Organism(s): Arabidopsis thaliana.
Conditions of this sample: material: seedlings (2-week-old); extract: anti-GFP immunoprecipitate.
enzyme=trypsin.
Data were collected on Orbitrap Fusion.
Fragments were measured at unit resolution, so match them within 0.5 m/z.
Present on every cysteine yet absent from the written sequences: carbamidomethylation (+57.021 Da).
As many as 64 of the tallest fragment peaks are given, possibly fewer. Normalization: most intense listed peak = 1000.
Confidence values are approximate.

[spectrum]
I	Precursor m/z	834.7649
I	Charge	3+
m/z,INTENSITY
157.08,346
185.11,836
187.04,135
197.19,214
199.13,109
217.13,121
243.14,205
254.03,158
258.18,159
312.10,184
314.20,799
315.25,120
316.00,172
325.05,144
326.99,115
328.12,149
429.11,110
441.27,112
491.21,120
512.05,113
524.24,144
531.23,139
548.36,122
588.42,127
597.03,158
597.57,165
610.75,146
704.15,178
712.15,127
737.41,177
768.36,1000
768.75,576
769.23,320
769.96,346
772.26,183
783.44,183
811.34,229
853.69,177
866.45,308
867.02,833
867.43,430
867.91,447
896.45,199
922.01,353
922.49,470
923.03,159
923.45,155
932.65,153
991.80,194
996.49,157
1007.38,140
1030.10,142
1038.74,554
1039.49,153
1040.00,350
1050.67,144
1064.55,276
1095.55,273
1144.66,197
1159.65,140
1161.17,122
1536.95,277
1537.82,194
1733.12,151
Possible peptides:
1. ALELSEQPVPDDLKALADGFM(ox)VK - 99%
Modified residues: oxidation on M21
Explained intensity: 34%
Backbone bonds with an ion: 10 of 22
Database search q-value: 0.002
Measured neutral mass: 2501.273 Da
Order taken from the database: S5-Q7, P8-P10, D11-L13, K14-A15, A17-F20, M21-K23
Ion assignments: 197.19 y3²⁺; 783.44 y7; 896.45 y8; 1095.55 y10; 548.36 y10²⁺; 866.45 y16²⁺; 1038.74 y19²⁺; 1159.65 y21²⁺; 811.34 y22³⁺; 185.11 b2; 314.20 b3; 1064.55 b10; 157.08 a2; 768.36 y14²⁺ or b14²⁺